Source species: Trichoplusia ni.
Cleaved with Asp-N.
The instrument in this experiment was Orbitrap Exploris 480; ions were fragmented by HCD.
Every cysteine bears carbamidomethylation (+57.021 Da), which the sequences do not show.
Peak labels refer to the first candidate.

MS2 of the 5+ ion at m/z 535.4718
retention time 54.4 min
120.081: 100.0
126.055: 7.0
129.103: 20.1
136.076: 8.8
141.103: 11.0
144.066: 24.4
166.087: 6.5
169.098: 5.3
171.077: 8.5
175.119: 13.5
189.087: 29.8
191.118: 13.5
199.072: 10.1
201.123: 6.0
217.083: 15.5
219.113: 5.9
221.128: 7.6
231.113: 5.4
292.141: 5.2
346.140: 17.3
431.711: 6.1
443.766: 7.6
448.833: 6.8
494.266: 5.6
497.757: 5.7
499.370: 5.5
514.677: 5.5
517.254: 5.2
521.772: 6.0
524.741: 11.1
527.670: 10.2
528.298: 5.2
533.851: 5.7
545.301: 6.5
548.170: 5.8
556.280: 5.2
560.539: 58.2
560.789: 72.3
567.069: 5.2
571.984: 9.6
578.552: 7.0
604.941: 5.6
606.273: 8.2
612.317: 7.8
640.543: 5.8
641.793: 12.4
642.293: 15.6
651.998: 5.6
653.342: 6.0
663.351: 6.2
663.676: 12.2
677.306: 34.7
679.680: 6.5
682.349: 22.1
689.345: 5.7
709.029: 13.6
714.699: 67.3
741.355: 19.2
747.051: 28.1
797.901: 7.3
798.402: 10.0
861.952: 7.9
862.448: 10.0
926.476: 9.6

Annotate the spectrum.
175.119 y1 | 431.711 y6^2+ | 524.741 y8^2+ | 606.273 y9^2+ | 641.793 y10^2+ | 677.306 y11^2+ | 741.355 y12^2+ | 797.901 y13^2+ | 861.952 y14^2+ | 682.349 y17^3+ | 714.699 y18^3+ | 747.051 y19^3+ | 217.083 b2 | 199.072 b2-18 | 346.140 b3-18 | 189.087 a2 | 141.103 int(AP-28) | 169.098 int(AP) | 191.118 int(FA-28) | 219.113 int(FA) | 292.141 int(PGH) | 517.254 int(PPGHQ) | 120.081 Imm-F | 136.076 Imm-Y | 642.293 y10^2+ 13C | 798.402 y13^2+ 13C | 862.448 y14^2+ 13C

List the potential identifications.
* DTFAPPGHQKLKAAYGEFCSRHR | 0.90

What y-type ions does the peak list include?
y1, y6, y8, y9, y10, y11, y12, y13, y14, y17, y18 and y19.